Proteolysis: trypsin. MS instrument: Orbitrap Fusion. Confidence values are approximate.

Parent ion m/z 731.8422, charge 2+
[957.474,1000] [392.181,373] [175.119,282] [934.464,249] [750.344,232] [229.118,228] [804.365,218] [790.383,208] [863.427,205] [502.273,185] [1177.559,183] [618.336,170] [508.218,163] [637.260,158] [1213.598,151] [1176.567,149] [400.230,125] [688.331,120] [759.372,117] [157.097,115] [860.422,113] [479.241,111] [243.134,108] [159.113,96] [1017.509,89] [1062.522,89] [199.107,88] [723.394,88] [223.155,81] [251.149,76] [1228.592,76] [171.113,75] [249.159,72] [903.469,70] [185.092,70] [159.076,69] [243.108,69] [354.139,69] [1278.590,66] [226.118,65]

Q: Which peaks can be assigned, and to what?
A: y1 175.119; y3 400.230; y5 618.336; y7 790.383; y8 903.469; y9 1017.509; y11 1278.590; b2 185.092; a2 157.097

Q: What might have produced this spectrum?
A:
* SPTC[Carbamidomethyl]NLGDFAPQR 99%
Another precursor seems to contribute: SAQNQALLESMDR/2 at m/z 731.85, with b2 159.076; y4 508.218; y5 637.260; y6 750.344; y7 863.427; y8 934.464; y9 1062.522; y10 1176.567